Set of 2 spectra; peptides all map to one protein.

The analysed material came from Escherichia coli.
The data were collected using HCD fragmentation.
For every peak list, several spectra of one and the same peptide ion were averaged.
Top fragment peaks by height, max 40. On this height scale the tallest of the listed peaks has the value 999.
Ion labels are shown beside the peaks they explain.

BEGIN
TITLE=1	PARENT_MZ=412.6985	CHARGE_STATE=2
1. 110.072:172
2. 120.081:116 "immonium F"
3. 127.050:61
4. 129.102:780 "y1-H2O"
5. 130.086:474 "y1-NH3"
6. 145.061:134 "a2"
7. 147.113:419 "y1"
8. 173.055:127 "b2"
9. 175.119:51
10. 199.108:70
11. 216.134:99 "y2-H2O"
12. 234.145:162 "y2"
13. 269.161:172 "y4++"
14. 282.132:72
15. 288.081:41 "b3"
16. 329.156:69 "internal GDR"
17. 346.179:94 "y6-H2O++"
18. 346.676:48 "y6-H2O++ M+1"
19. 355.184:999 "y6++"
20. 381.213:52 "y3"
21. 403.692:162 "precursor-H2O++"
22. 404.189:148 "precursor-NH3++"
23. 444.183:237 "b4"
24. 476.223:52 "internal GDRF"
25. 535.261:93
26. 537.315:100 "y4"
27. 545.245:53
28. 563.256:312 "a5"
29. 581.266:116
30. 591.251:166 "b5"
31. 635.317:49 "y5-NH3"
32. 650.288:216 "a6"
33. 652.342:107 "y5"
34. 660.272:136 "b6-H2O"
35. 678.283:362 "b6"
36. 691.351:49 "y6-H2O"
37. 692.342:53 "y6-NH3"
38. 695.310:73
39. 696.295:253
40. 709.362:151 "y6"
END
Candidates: {"DGDRFSK": 0.99}

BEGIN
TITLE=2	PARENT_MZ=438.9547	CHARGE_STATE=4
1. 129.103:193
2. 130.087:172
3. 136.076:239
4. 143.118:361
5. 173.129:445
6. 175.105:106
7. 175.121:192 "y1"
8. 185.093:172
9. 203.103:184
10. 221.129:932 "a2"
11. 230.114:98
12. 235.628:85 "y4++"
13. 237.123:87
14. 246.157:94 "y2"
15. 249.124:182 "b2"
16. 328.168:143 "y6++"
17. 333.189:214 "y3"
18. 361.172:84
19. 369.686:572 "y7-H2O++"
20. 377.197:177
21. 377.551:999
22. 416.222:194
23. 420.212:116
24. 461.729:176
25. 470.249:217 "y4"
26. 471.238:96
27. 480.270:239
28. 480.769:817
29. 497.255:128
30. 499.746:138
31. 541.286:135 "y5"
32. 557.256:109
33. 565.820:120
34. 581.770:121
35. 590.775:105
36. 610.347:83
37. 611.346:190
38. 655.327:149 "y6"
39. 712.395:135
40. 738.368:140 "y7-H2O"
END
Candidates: {"TFTTQETM(cam)TNAHSAR": 0.85, "TFTTQE(cam)TMTNAHSAR": 0.10}

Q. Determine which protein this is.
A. Glucose-6-phosphate isomerase (pgi, P0A6T1).

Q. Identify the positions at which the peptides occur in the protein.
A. DGDRFSK (34-40), TFTTQETMTNAHSAR (209-223).

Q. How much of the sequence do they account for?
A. Residue count: 22 covered of 549 total (4%).